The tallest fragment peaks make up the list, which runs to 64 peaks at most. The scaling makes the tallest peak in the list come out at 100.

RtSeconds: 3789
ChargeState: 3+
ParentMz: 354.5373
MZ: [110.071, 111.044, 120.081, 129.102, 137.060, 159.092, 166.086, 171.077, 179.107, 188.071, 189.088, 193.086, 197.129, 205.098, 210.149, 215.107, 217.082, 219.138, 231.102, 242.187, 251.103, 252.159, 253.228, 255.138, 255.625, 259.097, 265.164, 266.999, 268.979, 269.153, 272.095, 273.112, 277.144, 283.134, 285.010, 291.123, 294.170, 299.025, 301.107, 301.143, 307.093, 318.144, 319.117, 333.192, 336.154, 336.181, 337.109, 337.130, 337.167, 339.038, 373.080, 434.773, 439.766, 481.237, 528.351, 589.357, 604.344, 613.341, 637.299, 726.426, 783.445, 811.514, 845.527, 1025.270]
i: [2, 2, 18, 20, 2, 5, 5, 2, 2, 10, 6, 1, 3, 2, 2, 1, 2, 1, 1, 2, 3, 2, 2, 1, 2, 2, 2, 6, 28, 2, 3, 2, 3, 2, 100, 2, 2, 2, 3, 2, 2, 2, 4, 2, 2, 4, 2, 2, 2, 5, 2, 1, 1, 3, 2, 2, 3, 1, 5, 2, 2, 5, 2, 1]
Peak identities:
m/z 189.088: a2+
m/z 159.092: imm. W
m/z 604.344: y5+
m/z 333.192: y2+
m/z 205.098: y1+
m/z 217.082: b2+
m/z 845.527: y7+
Matches: {"SEIKASLKW": "90%"}
Mods: none
Elemental formula: C49H80N12O14
Precursor error: -1.5 ppm
Cleavages seen: 4 of 8
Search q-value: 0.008
Source protein: Vacuolar-sorting protein SNF8 (SNF8, Q96H20)
Position in protein: 196-204
Species: Homo sapiens
Measured neutral mass: 1060.590 Da
Order taken from the database: S1-E2, I3-K4, A5-L7

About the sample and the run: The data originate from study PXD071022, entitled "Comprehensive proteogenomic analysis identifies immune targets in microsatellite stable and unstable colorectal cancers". Species of origin: Homo sapiens. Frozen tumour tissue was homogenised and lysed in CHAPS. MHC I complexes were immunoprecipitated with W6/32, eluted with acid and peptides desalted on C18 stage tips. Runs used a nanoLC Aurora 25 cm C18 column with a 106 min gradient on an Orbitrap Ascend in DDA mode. Recorded for this sample: material: primary tumor tissue (sigmoid colon); clinical group: colon adenocarcinoma; extract: HLA class I peptides (W6/32 immunoprecipitation). Proteolytic digestion was not part of the sample preparation. Run on Orbitrap Ascend.